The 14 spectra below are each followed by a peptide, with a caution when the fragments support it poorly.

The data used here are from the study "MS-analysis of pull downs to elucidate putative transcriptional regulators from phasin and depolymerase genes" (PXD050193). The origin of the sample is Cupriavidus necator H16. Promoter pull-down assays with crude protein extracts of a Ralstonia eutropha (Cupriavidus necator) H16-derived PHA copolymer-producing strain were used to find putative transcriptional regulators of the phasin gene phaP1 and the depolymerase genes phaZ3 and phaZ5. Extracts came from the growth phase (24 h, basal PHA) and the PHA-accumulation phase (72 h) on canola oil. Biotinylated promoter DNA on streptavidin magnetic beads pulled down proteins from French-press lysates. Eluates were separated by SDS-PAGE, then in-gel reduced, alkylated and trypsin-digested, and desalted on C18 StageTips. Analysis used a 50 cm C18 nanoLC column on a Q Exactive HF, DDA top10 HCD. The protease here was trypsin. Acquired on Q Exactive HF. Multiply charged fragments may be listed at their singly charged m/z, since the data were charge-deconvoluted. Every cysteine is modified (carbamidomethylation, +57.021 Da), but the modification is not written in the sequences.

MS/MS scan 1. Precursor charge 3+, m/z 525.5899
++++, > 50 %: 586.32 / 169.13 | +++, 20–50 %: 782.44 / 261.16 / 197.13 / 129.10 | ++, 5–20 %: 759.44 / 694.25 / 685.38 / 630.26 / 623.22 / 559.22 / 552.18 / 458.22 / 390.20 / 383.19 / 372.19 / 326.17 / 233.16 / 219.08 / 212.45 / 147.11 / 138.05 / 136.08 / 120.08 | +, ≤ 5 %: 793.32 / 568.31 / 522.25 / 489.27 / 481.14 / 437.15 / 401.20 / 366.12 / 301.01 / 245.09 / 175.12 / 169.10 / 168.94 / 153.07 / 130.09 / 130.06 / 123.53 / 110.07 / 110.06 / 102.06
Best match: AM[Oxidation]M[Oxidation]ADAAVPVPVEGGK - 0.99
Intensity explained: 81%
Taxon: Cupriavidus necator
Measured neutral mass: 1573.748 Da
Peak assignments: 147.11 [y(1)+]; 261.16 [y(3)+]; 390.20 [y(4)+]; 489.27 [y(5)+]; 586.32 [y(6)+]; 685.38 [y(7)+]; 782.44 [y(8)+]; 219.08 [b(2)+]; 366.12 [b(3)+]; 437.15 [b(4)+]; 552.18 [b(5)+]; 623.22 [b(6)+]; 694.25 [b(7)+]; 793.32 [b(8)+]; 129.10 [y(1)-H2O+]; 130.09 [y(1)-NH3+]; 372.19 [y(4)-H2O+]; 568.31 [y(6)-H2O+]; 559.22 [b(6)-CH4SO+]; 630.26 [b(7)-CH4SO+]; 169.13 [internal VP-CO]; 197.13 [internal VP]; 326.17 [internal PVE]; 383.19 [internal PVEG]; 102.06 [imm(E)]

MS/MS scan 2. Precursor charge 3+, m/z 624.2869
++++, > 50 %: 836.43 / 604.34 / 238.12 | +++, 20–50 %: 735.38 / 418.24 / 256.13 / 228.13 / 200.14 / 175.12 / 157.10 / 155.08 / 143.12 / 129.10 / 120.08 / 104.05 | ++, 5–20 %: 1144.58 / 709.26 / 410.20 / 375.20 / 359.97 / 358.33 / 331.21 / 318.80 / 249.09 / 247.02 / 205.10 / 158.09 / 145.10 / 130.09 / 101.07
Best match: M[Oxidation]TM[Oxidation]QGGAPGTATMSVSGVR - 0.90
Intensity explained: 74%
Taxon: Cupriavidus necator
Measured neutral mass: 1869.839 Da
Peak assignments: 175.12 [y(1)+]; 331.21 [y(3)+]; 418.24 [y(4)+]; 604.34 [y(6)+]; 735.38 [y(7)+]; 836.43 [y(8)+]; 249.09 [b(2)+]; 709.26 [b(7)+]; 158.09 [y(1)-NH3+]; 410.20 [y(8)-NH3++]; 1144.58 [y(12)-H2O+]; 129.10 [internal GV-CO]; 155.08 [internal PG]; 157.10 [internal GV]; 238.12 [internal PGT-H2O]; 256.13 [internal PGT]; 101.07 [imm(Q)]; 104.05 [imm(M)]

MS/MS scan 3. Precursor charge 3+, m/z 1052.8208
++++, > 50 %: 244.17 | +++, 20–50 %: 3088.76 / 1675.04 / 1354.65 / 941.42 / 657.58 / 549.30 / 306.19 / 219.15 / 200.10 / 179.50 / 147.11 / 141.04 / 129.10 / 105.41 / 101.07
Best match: LSDAQGNLIEESDEAMVYLHGGYDGTFPK - 0.60
Measured neutral mass: 3155.441 Da
Peak assignments: 147.11 [y(1)+]; 244.17 [y(2)+]; 549.30 [y(5)+]; 1354.65 [y(12)+]; 129.10 [y(1)-H2O+]; 200.10 [internal AQ]; 101.07 [imm(Q)]

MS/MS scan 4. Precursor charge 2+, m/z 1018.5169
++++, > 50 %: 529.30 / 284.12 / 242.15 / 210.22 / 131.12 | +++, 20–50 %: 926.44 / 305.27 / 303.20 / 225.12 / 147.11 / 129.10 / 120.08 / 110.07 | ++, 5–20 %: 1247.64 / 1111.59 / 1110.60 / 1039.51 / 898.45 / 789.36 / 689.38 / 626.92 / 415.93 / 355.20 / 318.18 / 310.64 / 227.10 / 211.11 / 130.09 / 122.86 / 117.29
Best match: LQLGFSHDVIHEMPEGVK - 0.90
Intensity explained: 64%
Taxon: Cupriavidus necator
Measured neutral mass: 2035.019 Da
Peak assignments: 147.11 [y(1)+]; 303.20 [y(3)+]; 529.30 [y(5)+]; 926.44 [y(8)+]; 1039.51 [y(9)+]; 242.15 [b(2)+]; 898.45 [b(8)+]; 1110.60 [b(10)+]; 1247.64 [b(11)+]; 129.10 [y(1)-H2O+]; 130.09 [y(1)-NH3+]; 225.12 [b(2)-NH3+]; 227.10 [internal PE]; 284.12 [internal PEG]; 318.18 [internal LGF]; 110.07 [imm(H)]; 120.08 [imm(F)]

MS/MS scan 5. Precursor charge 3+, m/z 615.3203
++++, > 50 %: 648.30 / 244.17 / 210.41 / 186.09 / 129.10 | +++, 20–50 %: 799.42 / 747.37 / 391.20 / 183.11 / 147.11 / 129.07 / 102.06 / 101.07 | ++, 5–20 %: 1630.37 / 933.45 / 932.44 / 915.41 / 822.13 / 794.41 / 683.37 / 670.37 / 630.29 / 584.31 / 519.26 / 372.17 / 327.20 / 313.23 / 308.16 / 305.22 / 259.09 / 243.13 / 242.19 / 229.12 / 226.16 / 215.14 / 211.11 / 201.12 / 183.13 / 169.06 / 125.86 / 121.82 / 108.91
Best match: LKADLEEIGQVEQM[Oxidation]PK - 0.99
Intensity explained: 63%
Taxon: Cupriavidus necator
Measured neutral mass: 1842.939 Da
Peak assignments: 147.11 [y(1)+]; 244.17 [y(2)+]; 391.20 [y(3)+]; 519.26 [y(4)+]; 648.30 [y(5)+]; 747.37 [y(6)+]; 932.44 [y(8)+]; 242.19 [b(2)+]; 313.23 [b(3)+]; 670.37 [b(6)+]; 799.42 [b(7)+]; 129.10 [y(1)-H2O+]; 226.16 [y(2)-H2O+]; 327.20 [y(3)-CH4SO+]; 584.31 [y(5)-CH4SO+]; 630.29 [y(5)-H2O+]; 683.37 [y(6)-CH4SO+]; 915.41 [y(8)-NH3+]; 372.17 [internal LEE]; 101.07 [imm(Q)]; 102.06 [imm(E)]; 933.45 [y(8)+ M+1]

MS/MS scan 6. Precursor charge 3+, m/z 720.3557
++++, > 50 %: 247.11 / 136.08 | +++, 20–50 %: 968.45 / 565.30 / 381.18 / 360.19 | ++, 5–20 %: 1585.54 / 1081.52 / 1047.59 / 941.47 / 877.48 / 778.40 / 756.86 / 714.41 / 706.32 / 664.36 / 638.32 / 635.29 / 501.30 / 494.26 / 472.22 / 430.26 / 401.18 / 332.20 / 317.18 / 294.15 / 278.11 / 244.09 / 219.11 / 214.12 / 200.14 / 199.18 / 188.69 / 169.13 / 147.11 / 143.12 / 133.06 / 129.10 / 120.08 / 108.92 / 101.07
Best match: GGPM[Oxidation]LYADQVGLYNVALSM[Oxidation]K - 0.99
Intensity explained: 52%
Taxon: Cupriavidus necator
Measured neutral mass: 2158.045 Da
Peak assignments: 147.11 [y(1)+]; 294.15 [y(2)+]; 381.18 [y(3)+]; 494.26 [y(4)+]; 565.30 [y(5)+]; 664.36 [y(6)+]; 778.40 [y(7)+]; 941.47 [y(8)+]; 472.22 [b(5)+]; 635.29 [b(6)+]; 706.32 [b(7)+]; 129.10 [y(1)-H2O+]; 317.18 [y(3)-CH4SO+]; 430.26 [y(4)-CH4SO+]; 501.30 [y(5)-CH4SO+]; 714.41 [y(7)-CH4SO+]; 877.48 [y(8)-CH4SO+]; 1047.59 [y(10)-CH4SO+]; 101.07 [imm(Q)]; 136.08 [imm(Y)]

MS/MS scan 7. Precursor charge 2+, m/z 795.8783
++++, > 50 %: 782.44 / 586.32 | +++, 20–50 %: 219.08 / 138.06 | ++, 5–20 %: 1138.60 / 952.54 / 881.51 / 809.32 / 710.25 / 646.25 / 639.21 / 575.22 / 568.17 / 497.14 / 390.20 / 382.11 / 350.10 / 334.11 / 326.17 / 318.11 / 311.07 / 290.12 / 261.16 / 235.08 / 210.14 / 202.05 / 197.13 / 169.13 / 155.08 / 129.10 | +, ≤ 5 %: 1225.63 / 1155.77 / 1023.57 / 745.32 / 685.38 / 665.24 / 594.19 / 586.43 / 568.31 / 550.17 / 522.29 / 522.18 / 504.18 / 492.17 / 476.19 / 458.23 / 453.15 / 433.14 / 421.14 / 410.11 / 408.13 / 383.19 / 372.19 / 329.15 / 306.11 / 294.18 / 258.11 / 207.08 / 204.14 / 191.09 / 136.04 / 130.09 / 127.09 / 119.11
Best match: AM[Oxidation]MSDSAVPVPVEGGK - 0.98
Intensity explained: 63%
Taxon: Cupriavidus necator
Measured neutral mass: 1589.742 Da
Peak assignments: 204.14 [y(2)+]; 261.16 [y(3)+]; 390.20 [y(4)+]; 586.32 [y(6)+]; 685.38 [y(7)+]; 782.44 [y(8)+]; 881.51 [y(9)+]; 952.54 [y(10)+]; 219.08 [b(2)+]; 639.21 [b(6)+]; 710.25 [b(7)+]; 809.32 [b(8)+]; 129.10 [y(1)-H2O+]; 130.09 [y(1)-NH3+]; 372.19 [y(4)-H2O+]; 568.31 [y(6)-H2O+]; 155.08 [b(2)-CH4SO+]; 575.22 [b(6)-CH4SO+]; 646.25 [b(7)-CH4SO+]; 745.32 [b(8)-CH4SO+]; 191.09 [a(2)+]; 169.13 [internal VP-CO]; 197.13 [internal VP]; 294.18 [internal PVP]; 326.17 [internal PVE]; 334.11 [internal MSD]; 383.19 [internal PVEG]; 421.14 [internal MSDS]

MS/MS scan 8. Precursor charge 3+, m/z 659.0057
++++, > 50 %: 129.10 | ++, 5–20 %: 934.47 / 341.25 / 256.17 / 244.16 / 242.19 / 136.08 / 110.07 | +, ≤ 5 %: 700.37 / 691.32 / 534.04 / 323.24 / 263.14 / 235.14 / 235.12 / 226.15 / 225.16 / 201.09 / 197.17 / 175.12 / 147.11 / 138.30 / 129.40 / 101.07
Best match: LKVYAEAEHPHEAQQPK - 0.90
Intensity explained: 87%
Taxon: Cupriavidus necator
Measured neutral mass: 1973.995 Da
Peak assignments: 147.11 [y(1)+]; 244.16 [y(2)+]; 700.37 [y(6)+]; 934.47 [y(8)+]; 242.19 [b(2)+]; 341.25 [b(3)+]; 129.10 [y(1)-H2O+]; 226.15 [y(2)-H2O+]; 225.16 [b(2)-NH3+]; 323.24 [b(3)-H2O+]; 101.07 [imm(Q)]; 110.07 [imm(H)]; 136.08 [imm(Y)]

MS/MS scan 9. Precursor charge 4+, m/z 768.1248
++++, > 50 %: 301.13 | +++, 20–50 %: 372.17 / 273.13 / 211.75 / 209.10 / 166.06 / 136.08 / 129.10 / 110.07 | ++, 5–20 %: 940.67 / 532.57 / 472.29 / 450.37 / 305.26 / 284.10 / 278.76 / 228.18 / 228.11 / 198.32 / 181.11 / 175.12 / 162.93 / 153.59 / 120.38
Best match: YHAHDEANQYKEGDKVEIQEGRPLSR - 0.60
Measured neutral mass: 3068.470 Da
Peak assignments: 175.12 [y(1)+]; 472.29 [y(4)+]; 301.13 [b(2)+]; 372.17 [b(3)+]; 273.13 [a(2)+]; 181.11 [internal HA-CO]; 209.10 [internal HA]; 110.07 [imm(H)]; 136.08 [imm(Y)]

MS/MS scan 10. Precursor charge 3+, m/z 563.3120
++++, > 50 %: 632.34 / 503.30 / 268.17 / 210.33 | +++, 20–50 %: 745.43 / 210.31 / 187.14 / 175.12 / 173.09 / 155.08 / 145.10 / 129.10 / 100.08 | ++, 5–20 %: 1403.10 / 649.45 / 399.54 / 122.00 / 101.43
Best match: ATLLSGEVATIEGSALR - 0.90
Intensity explained: 55%
Measured neutral mass: 1686.914 Da
Peak assignments: 175.12 [y(1)+]; 503.30 [y(5)+]; 632.34 [y(6)+]; 745.43 [y(7)+]; 173.09 [b(2)+]; 155.08 [b(2)-H2O+]; 268.17 [b(3)-H2O+]; 145.10 [a(2)+]

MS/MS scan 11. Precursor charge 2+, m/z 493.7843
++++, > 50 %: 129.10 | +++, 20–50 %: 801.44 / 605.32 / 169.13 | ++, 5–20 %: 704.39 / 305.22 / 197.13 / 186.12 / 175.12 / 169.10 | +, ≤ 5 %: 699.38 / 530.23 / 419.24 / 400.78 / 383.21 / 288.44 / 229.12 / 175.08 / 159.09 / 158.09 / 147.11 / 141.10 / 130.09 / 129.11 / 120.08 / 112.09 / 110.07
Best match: GKPVWIMR - 0.99
Intensity explained: 40%
Taxon: Cupriavidus necator
Measured neutral mass: 985.554 Da
Peak assignments: 175.12 [y(1)+]; 419.24 [y(3)+]; 605.32 [y(4)+]; 704.39 [y(5)+]; 801.44 [y(6)+]; 186.12 [b(2)+]; 158.09 [y(1)-NH3+]; 169.10 [b(2)-NH3+]; 383.21 [internal PVW]; 112.09 [imm(R-NH3)]; 129.11 [imm(R)]; 159.09 [imm(W)]

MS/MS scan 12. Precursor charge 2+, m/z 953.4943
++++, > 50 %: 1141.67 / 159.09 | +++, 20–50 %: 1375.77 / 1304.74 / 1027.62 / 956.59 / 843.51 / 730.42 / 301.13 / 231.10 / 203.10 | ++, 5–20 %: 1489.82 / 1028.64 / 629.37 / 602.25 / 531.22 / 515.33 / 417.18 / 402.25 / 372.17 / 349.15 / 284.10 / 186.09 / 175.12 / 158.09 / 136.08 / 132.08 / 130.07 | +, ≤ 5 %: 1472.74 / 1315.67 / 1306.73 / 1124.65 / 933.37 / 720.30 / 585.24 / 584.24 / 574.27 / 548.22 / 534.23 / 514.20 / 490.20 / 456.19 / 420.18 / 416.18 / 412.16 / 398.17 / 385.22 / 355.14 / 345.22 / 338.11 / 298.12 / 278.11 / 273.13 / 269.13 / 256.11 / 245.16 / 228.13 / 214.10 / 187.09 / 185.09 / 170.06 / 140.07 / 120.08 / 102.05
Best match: TEWNAYNALLTNLGGLR - 0.99
Intensity explained: 84%
Taxon: Cupriavidus necator
Measured neutral mass: 1904.974 Da
Peak assignments: 175.12 [y(1)+]; 345.22 [y(3)+]; 402.25 [y(4)+]; 515.33 [y(5)+]; 629.37 [y(6)+]; 730.42 [y(7)+]; 843.51 [y(8)+]; 956.59 [y(9)+]; 1027.62 [y(10)+]; 1141.67 [y(11)+]; 1304.74 [y(12)+]; 1375.77 [y(13)+]; 1489.82 [y(14)+]; 231.10 [b(2)+]; 417.18 [b(3)+]; 531.22 [b(4)+]; 602.25 [b(5)+]; 158.09 [y(1)-NH3+]; 385.22 [y(4)-NH3+]; 1124.65 [y(11)-NH3+]; 514.20 [b(4)-NH3+]; 584.24 [b(5)-H2O+]; 585.24 [b(5)-NH3+]; 933.37 [b(8)-NH3+]; 203.10 [a(2)+]; 574.27 [a(5)+]; 186.09 [internal NA]; 228.13 [internal NL]; 273.13 [internal WN-CO]; 278.11 [internal YN]; 301.13 [internal WN]; 349.15 [internal NAY]; 372.17 [internal WNA]; 102.05 [imm(E)]; 136.08 [imm(Y)]; 159.09 [imm(W)]

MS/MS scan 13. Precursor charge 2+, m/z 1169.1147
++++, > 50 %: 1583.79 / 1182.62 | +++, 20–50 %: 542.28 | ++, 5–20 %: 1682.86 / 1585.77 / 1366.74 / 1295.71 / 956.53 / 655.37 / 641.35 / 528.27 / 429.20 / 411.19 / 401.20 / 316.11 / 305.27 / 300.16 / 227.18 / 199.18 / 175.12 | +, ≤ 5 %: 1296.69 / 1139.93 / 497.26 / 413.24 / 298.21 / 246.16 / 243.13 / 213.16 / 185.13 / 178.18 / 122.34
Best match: LIEDAIVGCAIPEAQQGLNVAR - 0.90
Intensity explained: 82%
Measured neutral mass: 2336.215 Da
Peak assignments: 175.12 [y(1)+]; 246.16 [y(2)+]; 956.53 [y(9)+]; 1182.62 [y(11)+]; 1295.71 [y(12)+]; 1366.74 [y(13)+]; 1583.79 [y(15)+]; 1682.86 [y(16)+]; 227.18 [b(2)+]; 542.28 [b(5)+]; 655.37 [b(6)+]; 199.18 [a(2)+]; 185.13 [internal AI]; 213.16 [internal IV]; 243.13 [internal IE]; 300.16 [internal DAI]; 316.11 [internal EDA]; 429.20 [internal IEDA]

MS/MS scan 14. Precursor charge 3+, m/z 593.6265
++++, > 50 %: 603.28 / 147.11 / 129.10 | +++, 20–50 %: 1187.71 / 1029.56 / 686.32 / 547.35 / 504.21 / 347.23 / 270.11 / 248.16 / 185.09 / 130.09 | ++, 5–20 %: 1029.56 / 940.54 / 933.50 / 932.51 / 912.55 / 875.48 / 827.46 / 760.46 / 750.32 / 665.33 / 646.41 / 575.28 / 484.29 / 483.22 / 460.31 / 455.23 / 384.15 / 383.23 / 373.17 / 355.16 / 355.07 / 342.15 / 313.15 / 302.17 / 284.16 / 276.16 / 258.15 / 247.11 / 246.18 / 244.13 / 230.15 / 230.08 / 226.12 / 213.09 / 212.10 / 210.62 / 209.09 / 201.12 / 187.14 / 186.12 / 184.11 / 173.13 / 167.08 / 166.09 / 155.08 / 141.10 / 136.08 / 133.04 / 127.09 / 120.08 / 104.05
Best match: DKEMVM[Oxidation]PGDNVSITVK - 0.99
Intensity explained: 69%
Taxon: Cupriavidus necator
Measured neutral mass: 1777.858 Da
Peak assignments: 147.11 [y(1)+]; 246.18 [y(2)+]; 347.23 [y(3)+]; 460.31 [y(4)+]; 547.35 [y(5)+]; 646.41 [y(6)+]; 760.46 [y(7)+]; 875.48 [y(8)+]; 932.51 [y(9)+]; 1029.56 [y(10)+]; 244.13 [b(2)+]; 373.17 [b(3)+]; 504.21 [b(4)+]; 603.28 [b(5)+]; 750.32 [b(6)+]; 129.10 [y(1)-H2O+]; 130.09 [y(1)-NH3+]; 226.12 [b(2)-H2O+]; 355.16 [b(3)-H2O+]; 686.32 [b(6)-CH4SO+]; 575.28 [a(5)+]; 127.09 [internal PG-CO]; 155.08 [internal PG]; 173.13 [internal SI-CO]; 201.12 [internal SI]; 230.15 [internal KE-CO]; 247.11 [internal VM[Oxidation]]; 258.15 [internal KE]; 270.11 [internal PGD]; 284.16 [internal SIT-H2O]; 302.17 [internal SIT]; 384.15 [internal PGDN]; 483.22 [internal PGDNV]; 104.05 [imm(M)]